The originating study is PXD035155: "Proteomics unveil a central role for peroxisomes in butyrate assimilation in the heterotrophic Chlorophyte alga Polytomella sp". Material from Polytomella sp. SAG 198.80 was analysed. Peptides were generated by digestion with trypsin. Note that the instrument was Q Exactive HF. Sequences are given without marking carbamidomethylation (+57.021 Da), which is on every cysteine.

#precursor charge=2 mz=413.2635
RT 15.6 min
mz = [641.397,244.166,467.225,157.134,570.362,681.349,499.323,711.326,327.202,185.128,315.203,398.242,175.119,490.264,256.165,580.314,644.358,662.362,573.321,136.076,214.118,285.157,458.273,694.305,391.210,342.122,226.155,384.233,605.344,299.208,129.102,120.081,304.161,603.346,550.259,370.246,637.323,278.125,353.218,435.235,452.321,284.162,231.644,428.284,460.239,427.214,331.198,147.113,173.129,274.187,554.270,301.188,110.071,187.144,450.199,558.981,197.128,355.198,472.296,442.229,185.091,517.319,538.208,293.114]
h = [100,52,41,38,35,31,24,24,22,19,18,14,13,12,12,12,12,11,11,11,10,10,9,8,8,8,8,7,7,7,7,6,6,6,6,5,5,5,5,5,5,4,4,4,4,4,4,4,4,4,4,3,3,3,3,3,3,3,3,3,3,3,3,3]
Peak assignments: 129.102 = y1-H2O | 147.113 = y1 | 157.134 = a2 | 185.128 = b2 | 214.118 = internal AAA | 226.155 = y2-H2O | 244.166 = y2 | 256.165 = b3 | 299.208 = a4 | 315.203 = y3 | 327.202 = b4 | 353.218 = internal ALAP | 370.246 = a5 | 398.242 = b5 | 428.284 = y4 | 499.323 = y5 | 570.362 = y6 | 641.397 = y7
Match: ALAAALAPK, 99%
Modified residues: none | Elemental formula: C38H68N10O10 | Backbone bonds with an ion: 7 of 8 | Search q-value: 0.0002 | Source protein: Plasma membrane ATPase (PPAR00522_LOCUS13731, A0A7S0V2Q9) | Position in protein: 122-130 | Measured neutral mass: 824.512 Da